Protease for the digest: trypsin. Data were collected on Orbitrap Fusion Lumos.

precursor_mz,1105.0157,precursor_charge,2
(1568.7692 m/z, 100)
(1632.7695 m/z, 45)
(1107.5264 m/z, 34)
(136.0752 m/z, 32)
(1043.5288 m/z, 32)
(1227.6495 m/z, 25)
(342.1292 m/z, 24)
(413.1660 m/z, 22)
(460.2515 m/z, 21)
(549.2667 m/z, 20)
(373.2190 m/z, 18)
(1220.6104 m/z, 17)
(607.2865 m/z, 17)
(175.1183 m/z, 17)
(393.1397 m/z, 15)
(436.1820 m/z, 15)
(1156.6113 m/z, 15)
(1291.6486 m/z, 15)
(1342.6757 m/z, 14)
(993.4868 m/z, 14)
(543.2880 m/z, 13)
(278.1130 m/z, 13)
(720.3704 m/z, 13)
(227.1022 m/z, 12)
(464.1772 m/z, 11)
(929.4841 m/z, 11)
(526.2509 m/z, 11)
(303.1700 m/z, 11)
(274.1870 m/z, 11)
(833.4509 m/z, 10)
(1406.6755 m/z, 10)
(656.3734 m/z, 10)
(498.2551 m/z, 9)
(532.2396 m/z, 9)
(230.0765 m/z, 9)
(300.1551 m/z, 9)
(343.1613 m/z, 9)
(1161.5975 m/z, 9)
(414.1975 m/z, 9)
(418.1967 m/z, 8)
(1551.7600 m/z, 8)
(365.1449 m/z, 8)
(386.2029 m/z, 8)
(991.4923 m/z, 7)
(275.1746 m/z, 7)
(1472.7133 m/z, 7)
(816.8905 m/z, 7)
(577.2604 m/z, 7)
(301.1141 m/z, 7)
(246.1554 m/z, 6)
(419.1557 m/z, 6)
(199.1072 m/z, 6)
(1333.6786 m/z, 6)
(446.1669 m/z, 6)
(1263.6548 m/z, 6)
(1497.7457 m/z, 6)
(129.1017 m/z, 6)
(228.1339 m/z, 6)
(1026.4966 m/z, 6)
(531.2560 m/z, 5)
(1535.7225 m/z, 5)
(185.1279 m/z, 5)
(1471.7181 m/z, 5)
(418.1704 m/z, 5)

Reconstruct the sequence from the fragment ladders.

In neutral form, the 2+ precursor at m/z 1105.0157 has a mass of 2208.017 Da.

The y ladder begins at 19.018 (water plus a proton) and is read from the C-terminus:
y1 175.1183: +156.1005 = R
y3 373.2190: +198.1007 = possibly P + T
y4 460.2515: +87.0325 = S
y5 607.2865: +147.0350 = M(+15.99)
y6 720.3704: +113.0839 = L/I
y7 833.4509: +113.0805 = L/I
y8 993.4868: +160.0359 = C(+57.02)
y9 1107.5264: +114.0396 = N
y10 1220.6104: +113.0840 = L/I
y11 1291.6486: +71.0382 = A
y12 1406.6755: +115.0269 = D
y13 1535.7225: +129.0470 = E
y14 1632.7695: +97.0470 = P
Mass difference, last y ion to MH+: 576.25 = residues not identified by this step

b series | from N-terminus | start H+ (1.007):
b2 185.1279: +184.1206 = possibly A + L/I
b3 300.1551: +115.0272 = D
b? 414.1975: +114.0424 = a gap consistent with N, or G + G
b? 577.2604: +163.0629 = Y

Result: {184.1206}D{114.0424}YPEDALNC[Carbamidomethyl]LLM[Oxidation]S{198.1007}R, incomplete where a mass is shown. Each L may be isoleucine.

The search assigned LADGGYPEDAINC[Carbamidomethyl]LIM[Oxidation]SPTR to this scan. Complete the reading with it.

Gap 184.1206 -> LA (184.121)
Gap 114.0424 -> GG (114.043)
Gap 198.1007 -> PT (198.100)
The peptide's calculated mass is 2208.019 Da.

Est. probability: 99%
Explained peaks: 175.1183 (y1), 373.2190 (y3), 460.2515 (y4), 607.2865 (y5), 720.3704 (y6), 833.4509 (y7), 993.4868 (y8), 1107.5264 (y9), 1220.6104 (y10), 1291.6486 (y11), 1406.6755 (y12), 1535.7225 (y13), 1632.7695 (y14), 816.8905 (y14^2), 185.1279 (b2), 300.1551 (b3), 414.1975 (b5), 577.2604 (b6), 543.2880 (y5-CH4SO), 656.3734 (y6-CH4SO), 929.4841 (y8-CH4SO), 1043.5288 (y9-CH4SO), 1156.6113 (y10-CH4SO), 1227.6495 (y11-CH4SO), 1342.6757 (y12-CH4SO), 1471.7181 (y13-CH4SO), 1568.7692 (y14-CH4SO), 386.2029 (a5), 549.2667 (a6), 230.0765 (internal-DGG), 278.1130 (internal-GGY), 301.1141 (internal-ADGG), 342.1292 (internal-PED), 393.1397 (internal-DGGY), 413.1660 (internal-PEDA), 526.2509 (internal-PEDAI), 136.0752 (immonium Y), 1472.7133 (y13-CH4SO 13C)